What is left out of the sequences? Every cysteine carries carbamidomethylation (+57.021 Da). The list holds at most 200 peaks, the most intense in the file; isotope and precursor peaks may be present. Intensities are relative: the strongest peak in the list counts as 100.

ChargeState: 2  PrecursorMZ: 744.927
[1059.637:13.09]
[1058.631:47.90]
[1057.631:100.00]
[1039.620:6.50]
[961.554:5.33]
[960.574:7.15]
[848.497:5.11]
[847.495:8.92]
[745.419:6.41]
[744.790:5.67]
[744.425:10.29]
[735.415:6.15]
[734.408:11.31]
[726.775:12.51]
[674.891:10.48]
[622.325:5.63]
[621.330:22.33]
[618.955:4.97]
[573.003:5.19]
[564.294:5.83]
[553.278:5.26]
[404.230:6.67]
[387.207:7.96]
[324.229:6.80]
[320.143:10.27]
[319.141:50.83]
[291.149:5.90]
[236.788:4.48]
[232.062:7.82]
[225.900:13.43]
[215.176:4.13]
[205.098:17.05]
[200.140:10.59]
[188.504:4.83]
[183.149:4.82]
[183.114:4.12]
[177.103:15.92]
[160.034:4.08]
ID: GFNIPLLIGGATTSK
Probability: 99%
Alternative assignments: none close
Cleavages seen: 8 of 14 | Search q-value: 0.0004 | Precursor neutral mass: 1487.839 Da
Ion assignments: 177.103 is a2 | 205.098 is b2 | 291.149 is a3 | 319.141 is b3 | 320.143 is b3 isotope | 324.229 is IPL internal | 564.294 is y6 | 621.330 is y7 | 734.408 is y8 | 735.415 is y8 isotope | 847.495 is y9 | 848.497 is y9 isotope | 960.574 is y10 | 1039.620 is y11-18 | 1057.631 is y11 | 1058.631 is y11 isotope | 1059.637 is y11 2nd isotope

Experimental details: The protease used was trypsin. Instrument: Q Exactive HF, HCD.